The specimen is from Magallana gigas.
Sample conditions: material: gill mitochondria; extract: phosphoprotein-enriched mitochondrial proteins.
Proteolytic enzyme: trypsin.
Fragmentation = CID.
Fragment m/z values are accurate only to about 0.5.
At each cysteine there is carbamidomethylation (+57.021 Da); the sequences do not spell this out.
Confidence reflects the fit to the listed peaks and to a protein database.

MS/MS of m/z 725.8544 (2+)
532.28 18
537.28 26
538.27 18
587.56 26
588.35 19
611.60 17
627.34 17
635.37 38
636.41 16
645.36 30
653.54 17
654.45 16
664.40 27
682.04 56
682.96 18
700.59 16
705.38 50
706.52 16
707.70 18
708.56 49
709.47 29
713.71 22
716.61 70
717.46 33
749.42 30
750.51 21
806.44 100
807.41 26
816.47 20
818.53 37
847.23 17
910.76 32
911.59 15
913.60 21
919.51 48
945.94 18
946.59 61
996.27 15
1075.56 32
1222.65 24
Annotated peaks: 538.27 [y4], 635.37 [y5 +P], 749.42 [y6 +N], 806.44 [y7 +G], 919.51 [y8 +I], 1222.65 [y11 +ATM], 532.28 [b5], 645.36 [b6 +I], 816.47 [b8 +GN], 913.60 [b9 +P], 627.34 [b6-H2O], 716.61 [parent-H2O 2+], 636.41 [y5 isotope], 807.41 [y7 isotope]
Best candidate: IDATMIGNPTDFR, probability 99%
Modifications: none | Molecular formula: C62H99N17O21S | Mass error: +1.4 ppm | Share of listed intensity explained: 40% | Cleavages seen: 6 of 12